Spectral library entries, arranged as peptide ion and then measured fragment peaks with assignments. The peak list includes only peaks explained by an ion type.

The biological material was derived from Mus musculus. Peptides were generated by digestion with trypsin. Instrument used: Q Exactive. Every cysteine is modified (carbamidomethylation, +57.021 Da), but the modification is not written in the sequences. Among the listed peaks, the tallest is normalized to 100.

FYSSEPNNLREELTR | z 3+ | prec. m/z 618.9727
136.08 81 Y immonium
175.12 21 y1
187.14 5 internal-LT-CO
189.09 2 internal-SE-CO
197.13 3 internal-LT-H2O
212.10 3 internal-PN
215.14 4 internal-LT
217.08 3 internal-SE
228.13 2 internal-NL
259.14 3 y2-NH3
283.14 73 a2
311.14 10 b2
389.25 8 y3
518.29 3 y4
612.82 12 y10-NH3²⁺
621.34 57 y10²⁺
685.86 5 y11²⁺
729.37 14 y12²⁺
763.89 3 y13-H2O²⁺
764.39 4 y13-H2O²⁺+i
772.89 100 y13²⁺
845.91 4 y14-NH3²⁺
854.42 14 y14²⁺
Probability: 99%